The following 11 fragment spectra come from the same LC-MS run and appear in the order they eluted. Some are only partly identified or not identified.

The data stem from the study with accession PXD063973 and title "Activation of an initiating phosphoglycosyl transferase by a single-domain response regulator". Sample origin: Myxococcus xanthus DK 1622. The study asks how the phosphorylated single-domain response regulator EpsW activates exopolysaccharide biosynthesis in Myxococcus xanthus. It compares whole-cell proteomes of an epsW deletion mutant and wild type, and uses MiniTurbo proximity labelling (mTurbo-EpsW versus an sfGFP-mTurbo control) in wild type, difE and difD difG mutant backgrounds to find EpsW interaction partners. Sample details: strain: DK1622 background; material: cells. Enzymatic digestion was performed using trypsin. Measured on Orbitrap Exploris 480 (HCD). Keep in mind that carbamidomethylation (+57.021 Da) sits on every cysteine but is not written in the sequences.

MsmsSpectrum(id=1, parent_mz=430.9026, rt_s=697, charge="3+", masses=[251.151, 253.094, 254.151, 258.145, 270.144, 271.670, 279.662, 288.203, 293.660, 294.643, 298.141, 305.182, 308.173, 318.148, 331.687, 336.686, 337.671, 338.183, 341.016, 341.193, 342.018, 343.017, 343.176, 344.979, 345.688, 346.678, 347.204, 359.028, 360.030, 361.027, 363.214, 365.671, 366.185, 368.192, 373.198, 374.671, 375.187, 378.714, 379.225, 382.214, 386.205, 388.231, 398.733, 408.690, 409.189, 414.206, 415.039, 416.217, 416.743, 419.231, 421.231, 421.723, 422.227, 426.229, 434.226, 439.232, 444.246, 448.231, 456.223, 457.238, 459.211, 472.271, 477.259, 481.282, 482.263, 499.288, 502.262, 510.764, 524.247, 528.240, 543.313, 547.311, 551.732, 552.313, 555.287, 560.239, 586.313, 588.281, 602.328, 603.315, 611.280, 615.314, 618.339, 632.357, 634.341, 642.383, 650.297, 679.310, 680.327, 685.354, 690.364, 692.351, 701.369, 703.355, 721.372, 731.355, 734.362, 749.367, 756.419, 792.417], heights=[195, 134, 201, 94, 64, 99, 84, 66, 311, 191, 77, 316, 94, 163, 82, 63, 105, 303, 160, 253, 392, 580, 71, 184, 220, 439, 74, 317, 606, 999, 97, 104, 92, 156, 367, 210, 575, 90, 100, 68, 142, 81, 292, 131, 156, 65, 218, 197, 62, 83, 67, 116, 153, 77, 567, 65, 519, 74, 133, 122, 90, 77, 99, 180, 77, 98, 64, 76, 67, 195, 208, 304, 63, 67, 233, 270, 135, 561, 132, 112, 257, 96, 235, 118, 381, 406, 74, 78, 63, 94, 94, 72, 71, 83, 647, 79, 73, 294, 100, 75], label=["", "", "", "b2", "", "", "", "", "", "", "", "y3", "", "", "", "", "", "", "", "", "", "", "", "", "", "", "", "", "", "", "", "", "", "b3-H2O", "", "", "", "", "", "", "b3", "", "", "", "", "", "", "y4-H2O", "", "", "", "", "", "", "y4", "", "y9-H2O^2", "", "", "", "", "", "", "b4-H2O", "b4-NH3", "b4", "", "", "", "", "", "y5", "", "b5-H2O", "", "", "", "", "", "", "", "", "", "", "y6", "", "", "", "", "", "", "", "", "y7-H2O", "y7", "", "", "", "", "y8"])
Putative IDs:
1. EKQIASSIESAK, 0.99
Observed mass: 1289.686 Da

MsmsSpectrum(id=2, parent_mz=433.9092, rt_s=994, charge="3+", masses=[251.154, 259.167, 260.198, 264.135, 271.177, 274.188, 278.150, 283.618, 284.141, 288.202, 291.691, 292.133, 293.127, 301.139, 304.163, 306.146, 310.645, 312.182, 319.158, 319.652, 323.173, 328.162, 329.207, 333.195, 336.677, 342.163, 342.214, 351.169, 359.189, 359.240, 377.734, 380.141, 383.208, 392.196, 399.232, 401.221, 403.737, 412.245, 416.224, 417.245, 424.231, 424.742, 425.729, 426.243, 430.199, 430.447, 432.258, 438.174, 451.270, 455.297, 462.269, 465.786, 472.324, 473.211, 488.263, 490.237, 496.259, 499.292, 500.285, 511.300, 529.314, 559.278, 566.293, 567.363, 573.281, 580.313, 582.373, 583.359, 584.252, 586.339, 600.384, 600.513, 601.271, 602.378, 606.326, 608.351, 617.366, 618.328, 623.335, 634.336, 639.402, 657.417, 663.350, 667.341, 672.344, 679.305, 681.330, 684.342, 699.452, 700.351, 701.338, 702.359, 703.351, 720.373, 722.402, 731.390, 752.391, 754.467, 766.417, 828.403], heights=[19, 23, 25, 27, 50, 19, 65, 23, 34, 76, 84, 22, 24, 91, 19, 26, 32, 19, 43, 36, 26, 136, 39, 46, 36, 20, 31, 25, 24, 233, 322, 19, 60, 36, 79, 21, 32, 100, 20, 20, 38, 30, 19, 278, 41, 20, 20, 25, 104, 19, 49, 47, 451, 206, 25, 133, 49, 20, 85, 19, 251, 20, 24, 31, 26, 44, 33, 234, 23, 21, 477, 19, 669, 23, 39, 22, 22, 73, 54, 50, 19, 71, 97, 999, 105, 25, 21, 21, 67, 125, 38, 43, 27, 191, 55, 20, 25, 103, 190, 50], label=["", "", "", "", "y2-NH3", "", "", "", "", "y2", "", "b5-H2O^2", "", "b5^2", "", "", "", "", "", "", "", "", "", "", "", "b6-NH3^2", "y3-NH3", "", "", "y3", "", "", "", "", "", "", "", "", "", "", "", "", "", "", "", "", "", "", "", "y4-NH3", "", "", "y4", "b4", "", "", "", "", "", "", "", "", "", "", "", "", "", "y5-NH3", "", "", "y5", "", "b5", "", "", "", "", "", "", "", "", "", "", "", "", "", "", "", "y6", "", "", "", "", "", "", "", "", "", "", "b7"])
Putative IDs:
1. SRNDQVQLALR, 0.99
Observed mass: 1298.706 Da

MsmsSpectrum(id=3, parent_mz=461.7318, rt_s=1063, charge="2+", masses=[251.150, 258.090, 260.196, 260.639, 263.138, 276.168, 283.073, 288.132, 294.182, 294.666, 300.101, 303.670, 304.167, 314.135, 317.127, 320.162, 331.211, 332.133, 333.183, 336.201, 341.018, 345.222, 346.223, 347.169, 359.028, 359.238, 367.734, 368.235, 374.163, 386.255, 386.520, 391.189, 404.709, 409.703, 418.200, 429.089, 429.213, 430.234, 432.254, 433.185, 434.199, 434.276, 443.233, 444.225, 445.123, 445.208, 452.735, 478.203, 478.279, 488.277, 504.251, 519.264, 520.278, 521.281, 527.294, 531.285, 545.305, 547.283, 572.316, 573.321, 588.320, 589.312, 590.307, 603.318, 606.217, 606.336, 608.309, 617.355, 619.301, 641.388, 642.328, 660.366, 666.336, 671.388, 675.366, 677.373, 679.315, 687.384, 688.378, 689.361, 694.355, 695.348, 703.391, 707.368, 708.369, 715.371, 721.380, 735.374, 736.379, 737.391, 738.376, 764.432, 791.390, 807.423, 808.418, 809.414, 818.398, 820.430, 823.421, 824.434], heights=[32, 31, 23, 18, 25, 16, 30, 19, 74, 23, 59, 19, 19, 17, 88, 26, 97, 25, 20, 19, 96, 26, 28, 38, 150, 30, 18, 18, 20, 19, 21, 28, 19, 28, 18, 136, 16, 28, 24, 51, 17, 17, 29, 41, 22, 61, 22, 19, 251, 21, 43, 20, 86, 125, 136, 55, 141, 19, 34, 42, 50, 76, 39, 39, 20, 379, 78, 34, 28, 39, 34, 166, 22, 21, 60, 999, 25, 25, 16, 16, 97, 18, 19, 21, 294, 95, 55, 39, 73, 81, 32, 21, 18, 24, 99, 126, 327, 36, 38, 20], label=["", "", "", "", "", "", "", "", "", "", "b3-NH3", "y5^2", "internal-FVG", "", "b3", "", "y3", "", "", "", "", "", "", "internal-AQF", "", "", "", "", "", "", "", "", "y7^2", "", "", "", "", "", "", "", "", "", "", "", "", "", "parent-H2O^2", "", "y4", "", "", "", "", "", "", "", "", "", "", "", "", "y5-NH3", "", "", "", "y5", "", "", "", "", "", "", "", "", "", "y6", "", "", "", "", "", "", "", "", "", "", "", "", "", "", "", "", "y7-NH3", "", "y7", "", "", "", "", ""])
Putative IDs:
1. NMAQFVGR, 0.98
Observed mass: 921.449 Da

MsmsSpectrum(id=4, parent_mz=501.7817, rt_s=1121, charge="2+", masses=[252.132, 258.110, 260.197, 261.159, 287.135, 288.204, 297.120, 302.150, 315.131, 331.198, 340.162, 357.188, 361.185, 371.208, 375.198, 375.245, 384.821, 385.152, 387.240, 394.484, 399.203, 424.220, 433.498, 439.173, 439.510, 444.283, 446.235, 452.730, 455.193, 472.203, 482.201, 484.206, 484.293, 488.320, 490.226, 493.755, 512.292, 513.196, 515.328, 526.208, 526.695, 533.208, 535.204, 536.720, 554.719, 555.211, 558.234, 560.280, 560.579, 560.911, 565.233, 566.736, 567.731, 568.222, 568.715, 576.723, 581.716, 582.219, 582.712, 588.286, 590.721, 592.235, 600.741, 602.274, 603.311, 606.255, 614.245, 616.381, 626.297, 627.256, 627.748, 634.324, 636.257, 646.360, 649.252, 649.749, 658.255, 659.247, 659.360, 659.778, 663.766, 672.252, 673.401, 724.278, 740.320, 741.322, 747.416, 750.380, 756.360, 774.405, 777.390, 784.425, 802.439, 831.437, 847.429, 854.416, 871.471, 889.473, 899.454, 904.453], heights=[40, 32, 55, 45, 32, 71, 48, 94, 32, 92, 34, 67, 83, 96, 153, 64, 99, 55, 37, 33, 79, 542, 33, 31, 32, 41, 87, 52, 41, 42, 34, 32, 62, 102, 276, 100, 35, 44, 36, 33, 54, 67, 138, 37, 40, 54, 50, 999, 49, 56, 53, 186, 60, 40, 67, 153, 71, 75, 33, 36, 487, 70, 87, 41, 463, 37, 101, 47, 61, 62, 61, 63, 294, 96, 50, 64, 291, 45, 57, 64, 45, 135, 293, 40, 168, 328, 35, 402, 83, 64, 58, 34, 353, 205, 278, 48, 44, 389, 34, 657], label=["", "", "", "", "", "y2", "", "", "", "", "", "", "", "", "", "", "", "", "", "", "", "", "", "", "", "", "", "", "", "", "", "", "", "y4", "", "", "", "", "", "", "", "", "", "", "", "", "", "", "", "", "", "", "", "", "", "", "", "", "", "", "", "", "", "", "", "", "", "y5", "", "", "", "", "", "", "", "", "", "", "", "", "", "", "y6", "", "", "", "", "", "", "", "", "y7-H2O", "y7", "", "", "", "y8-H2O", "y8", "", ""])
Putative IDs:
1. LSEGQLSLR, 0.45
2. ISEGQLSLR, 0.45
Observed mass: 1001.549 Da
Likely co-fragmented peptide: PGPFIEDAR (2+), giving y3 at 361.19 | b4 at 399.20 | y4 at 490.23 | b5 at 512.29 | y5 at 603.31 | y6 at 750.38 | b7 at 756.36 | y7 at 847.43 | y8 at 904.45

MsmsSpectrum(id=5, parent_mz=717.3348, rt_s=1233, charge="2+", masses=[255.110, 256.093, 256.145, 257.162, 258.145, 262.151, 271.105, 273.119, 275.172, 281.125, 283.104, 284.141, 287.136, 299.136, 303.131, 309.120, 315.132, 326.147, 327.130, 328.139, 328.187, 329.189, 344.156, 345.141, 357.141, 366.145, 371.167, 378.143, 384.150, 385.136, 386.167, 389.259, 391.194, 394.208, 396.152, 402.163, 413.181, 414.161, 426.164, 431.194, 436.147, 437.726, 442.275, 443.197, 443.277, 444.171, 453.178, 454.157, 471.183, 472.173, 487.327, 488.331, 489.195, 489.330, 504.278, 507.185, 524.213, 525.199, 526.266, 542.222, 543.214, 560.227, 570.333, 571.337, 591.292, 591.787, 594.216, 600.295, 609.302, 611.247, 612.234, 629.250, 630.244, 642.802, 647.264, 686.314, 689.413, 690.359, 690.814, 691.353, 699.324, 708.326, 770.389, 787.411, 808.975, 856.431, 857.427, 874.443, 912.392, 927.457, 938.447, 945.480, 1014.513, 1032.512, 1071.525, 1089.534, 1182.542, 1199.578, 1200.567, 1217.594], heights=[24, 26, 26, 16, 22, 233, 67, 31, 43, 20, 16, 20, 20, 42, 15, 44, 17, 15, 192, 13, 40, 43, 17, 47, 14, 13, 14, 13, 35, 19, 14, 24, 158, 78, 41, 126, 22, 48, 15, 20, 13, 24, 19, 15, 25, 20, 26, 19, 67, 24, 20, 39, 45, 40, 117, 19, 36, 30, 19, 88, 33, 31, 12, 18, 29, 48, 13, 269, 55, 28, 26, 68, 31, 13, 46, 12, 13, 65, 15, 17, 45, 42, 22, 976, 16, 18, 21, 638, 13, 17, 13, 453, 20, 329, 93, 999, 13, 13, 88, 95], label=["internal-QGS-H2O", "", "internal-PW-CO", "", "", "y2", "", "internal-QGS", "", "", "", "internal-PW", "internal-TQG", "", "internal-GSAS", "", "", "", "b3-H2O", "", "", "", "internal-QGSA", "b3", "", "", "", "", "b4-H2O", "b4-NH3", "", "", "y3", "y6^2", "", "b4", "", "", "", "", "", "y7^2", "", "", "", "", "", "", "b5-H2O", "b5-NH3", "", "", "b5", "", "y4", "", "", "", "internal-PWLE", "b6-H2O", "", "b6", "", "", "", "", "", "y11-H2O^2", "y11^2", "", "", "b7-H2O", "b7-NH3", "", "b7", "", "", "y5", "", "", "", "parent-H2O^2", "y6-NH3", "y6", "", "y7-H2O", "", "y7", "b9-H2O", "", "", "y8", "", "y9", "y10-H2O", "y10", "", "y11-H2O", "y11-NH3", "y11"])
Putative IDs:
1. DTQGSASPWLESR, 0.99
Observed mass: 1432.655 Da

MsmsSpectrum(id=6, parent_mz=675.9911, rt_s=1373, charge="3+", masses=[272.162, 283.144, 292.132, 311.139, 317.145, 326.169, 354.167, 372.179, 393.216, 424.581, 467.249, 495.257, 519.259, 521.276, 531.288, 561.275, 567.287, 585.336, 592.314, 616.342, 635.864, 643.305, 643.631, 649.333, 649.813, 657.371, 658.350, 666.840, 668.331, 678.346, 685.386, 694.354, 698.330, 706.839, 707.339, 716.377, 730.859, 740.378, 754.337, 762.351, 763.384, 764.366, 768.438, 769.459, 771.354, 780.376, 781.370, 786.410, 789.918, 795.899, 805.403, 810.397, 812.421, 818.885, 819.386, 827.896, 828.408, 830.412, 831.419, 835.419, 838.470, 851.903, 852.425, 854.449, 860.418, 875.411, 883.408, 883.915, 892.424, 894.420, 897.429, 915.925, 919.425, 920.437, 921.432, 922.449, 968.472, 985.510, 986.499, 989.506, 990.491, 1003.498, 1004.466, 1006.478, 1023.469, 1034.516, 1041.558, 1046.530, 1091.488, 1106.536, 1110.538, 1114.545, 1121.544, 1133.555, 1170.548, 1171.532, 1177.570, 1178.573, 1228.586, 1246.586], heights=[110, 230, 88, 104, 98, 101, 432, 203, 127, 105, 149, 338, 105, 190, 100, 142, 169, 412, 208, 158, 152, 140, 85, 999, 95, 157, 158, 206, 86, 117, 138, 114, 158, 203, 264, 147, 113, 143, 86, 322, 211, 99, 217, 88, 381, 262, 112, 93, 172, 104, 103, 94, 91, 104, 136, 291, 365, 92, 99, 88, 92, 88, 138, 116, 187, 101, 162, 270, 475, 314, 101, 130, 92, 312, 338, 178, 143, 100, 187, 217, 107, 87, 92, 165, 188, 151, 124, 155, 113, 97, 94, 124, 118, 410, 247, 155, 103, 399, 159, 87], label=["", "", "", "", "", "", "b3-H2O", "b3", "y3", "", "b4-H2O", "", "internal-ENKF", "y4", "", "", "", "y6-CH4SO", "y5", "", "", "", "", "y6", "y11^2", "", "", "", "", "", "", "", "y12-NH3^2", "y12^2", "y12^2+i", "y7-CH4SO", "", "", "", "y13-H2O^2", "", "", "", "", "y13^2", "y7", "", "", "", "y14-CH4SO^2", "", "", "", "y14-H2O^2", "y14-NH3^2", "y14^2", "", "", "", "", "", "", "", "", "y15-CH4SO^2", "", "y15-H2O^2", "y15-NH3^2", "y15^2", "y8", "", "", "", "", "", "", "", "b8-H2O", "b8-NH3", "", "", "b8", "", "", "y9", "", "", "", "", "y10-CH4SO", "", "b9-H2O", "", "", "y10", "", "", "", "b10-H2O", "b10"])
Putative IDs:
1. EIELENKFENMGAQM[Oxidation]VK, 0.99
Observed mass: 2024.951 Da
Likely co-fragmented peptide: SLALASGADGYISK (2+), giving b3 at 272.16 | y8 at 810.40 | y9 at 897.43 | y10 at 968.47

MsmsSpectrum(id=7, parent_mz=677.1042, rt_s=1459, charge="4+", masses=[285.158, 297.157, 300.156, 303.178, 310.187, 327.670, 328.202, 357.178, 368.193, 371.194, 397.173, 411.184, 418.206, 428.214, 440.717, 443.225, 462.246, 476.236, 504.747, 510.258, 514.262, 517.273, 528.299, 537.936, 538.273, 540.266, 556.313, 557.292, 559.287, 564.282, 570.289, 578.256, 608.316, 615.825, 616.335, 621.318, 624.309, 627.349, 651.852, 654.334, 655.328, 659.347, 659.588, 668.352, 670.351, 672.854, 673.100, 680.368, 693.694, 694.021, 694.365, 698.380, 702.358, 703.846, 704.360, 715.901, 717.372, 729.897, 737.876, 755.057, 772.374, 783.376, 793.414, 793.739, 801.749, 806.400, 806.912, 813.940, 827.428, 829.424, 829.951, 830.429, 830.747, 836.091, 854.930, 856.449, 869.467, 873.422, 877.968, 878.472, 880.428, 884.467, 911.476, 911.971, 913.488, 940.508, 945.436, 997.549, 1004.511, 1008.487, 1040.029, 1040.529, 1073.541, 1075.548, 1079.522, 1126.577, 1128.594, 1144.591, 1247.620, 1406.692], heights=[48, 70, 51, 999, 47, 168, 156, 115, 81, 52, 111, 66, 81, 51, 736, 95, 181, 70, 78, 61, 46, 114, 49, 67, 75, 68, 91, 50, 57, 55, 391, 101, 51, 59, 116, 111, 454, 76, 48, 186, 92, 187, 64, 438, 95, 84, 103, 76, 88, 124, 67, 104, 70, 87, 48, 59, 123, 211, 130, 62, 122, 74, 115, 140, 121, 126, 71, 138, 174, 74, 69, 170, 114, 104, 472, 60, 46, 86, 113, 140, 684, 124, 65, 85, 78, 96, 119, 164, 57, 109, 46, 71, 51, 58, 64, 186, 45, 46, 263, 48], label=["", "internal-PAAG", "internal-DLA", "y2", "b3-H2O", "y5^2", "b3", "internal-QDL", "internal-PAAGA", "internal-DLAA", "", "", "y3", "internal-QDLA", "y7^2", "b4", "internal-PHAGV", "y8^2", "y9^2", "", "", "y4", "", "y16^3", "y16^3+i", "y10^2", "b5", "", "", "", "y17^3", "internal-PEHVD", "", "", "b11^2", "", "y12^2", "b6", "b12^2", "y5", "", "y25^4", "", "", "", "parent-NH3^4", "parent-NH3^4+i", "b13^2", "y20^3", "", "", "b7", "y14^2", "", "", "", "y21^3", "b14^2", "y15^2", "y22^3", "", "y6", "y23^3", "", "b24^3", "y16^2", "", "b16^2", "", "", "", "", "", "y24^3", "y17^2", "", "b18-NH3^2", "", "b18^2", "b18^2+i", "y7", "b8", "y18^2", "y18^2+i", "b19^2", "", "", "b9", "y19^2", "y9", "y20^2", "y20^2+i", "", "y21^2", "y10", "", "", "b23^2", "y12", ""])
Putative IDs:
1. AKQDLAAWLPHAGVPAAGAPEHVDQR, 0.99
Observed mass: 2704.388 Da

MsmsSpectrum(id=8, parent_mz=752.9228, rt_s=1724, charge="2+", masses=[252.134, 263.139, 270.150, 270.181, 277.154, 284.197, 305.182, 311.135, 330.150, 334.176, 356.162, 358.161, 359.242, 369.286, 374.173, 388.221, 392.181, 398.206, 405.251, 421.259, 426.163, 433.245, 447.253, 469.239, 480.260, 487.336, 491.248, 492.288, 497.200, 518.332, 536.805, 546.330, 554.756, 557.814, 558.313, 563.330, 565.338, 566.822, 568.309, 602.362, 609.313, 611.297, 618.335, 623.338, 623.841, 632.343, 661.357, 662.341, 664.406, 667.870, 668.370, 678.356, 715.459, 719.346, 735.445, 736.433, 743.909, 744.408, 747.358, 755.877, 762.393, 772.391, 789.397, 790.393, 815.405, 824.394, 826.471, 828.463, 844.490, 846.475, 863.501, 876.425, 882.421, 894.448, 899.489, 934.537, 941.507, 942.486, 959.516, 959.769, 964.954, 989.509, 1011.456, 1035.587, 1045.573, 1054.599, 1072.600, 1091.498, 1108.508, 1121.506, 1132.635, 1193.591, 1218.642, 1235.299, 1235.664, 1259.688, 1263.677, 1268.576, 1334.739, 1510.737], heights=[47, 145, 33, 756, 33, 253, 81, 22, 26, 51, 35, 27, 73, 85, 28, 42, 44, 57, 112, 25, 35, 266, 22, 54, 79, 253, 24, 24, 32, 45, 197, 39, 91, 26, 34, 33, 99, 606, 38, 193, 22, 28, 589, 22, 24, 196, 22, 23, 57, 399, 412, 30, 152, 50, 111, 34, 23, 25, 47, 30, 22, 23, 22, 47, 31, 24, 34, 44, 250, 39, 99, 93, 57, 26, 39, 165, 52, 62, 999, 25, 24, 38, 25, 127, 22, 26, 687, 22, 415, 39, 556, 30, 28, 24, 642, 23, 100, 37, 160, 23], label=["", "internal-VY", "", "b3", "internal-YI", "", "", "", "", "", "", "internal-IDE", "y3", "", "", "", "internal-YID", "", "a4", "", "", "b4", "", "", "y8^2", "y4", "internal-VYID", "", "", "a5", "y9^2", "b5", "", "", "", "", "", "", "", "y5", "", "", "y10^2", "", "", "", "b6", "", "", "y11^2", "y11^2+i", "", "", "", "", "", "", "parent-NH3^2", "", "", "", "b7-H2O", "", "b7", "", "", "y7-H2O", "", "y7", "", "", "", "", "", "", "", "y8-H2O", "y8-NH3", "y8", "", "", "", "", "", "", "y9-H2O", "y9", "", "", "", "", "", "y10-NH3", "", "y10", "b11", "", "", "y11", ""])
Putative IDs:
1. GIVYIDEIDKIAR, 0.99
Observed mass: 1503.831 Da
Likely co-fragmented peptide: LGLIPEYGSGGQWK (2+), giving b3 at 284.20 | y7 at 719.35 | y9 at 1011.46 | y10 at 1108.51

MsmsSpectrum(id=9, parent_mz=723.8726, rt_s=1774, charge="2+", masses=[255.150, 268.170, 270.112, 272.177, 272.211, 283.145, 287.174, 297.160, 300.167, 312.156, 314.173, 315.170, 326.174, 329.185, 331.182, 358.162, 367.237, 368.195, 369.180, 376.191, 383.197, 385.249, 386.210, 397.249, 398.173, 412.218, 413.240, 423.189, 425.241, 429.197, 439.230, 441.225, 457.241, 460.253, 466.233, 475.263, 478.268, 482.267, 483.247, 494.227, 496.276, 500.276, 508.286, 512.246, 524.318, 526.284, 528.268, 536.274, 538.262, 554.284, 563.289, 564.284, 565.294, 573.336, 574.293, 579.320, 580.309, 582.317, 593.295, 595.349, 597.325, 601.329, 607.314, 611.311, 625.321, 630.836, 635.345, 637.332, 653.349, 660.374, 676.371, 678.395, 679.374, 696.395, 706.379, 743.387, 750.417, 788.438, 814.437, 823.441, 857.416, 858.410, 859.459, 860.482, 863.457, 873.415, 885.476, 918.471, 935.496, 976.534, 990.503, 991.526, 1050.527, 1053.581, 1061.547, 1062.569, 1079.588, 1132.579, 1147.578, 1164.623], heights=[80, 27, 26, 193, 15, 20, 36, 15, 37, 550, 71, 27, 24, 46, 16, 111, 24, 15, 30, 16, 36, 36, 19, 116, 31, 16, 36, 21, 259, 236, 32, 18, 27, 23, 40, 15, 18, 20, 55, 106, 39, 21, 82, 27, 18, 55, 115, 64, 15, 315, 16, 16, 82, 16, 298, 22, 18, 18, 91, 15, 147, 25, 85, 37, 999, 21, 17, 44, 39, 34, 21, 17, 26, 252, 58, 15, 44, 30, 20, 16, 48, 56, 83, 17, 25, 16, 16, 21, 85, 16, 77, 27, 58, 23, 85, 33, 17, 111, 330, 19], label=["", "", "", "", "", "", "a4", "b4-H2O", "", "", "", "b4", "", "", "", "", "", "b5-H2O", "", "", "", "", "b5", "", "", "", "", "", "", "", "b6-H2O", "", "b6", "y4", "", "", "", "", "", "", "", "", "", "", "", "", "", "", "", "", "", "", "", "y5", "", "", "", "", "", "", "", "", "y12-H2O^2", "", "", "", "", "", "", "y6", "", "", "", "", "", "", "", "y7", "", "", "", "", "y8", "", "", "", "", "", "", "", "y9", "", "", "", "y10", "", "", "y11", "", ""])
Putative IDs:
1. ASGVAAMAQSLGLDR, 0.90
Observed mass: 1445.731 Da
Likely co-fragmented peptide: WLPDGQLEYLGR (2+), giving y4 at 508.29 | y5 at 637.33 | y6 at 750.42 | y8 at 935.50 | y9 at 1050.53 | y10 at 1147.58

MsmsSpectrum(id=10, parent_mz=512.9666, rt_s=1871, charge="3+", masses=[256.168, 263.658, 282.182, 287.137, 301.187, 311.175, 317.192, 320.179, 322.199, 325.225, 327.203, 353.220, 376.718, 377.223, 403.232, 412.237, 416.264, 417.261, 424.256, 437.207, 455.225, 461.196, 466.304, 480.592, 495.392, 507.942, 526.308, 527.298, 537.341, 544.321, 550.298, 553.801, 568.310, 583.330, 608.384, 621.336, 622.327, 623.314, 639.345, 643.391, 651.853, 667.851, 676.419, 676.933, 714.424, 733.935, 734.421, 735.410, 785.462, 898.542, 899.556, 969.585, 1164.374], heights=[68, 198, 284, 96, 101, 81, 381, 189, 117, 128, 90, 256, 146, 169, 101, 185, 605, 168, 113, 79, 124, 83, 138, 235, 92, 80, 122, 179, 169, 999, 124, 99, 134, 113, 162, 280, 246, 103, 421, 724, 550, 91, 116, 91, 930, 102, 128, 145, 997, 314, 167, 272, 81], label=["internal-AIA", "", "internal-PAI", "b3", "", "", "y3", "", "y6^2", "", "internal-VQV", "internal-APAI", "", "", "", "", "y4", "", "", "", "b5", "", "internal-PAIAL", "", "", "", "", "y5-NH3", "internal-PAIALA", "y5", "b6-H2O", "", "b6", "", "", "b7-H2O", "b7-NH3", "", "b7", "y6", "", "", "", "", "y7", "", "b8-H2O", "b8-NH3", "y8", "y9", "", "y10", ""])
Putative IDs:
1. NTAPAIALAAVQVAAR, 0.99
Observed mass: 1535.878 Da

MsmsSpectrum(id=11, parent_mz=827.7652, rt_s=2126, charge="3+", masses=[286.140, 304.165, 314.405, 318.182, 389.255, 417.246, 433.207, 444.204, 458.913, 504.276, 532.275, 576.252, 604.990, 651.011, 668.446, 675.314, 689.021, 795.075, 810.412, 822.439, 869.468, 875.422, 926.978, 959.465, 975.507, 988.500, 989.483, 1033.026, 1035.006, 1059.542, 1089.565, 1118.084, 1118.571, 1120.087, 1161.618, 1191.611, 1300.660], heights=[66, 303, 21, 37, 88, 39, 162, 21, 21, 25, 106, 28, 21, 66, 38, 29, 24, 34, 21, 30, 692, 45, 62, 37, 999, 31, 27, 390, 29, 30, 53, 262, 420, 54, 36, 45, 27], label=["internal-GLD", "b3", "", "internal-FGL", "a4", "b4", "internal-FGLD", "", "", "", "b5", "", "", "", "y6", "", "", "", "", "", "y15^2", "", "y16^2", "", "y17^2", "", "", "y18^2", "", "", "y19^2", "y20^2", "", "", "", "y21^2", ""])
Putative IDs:
1. VFGLDPDPMLNAEEREPLGLIR, 0.90
Observed mass: 2480.274 Da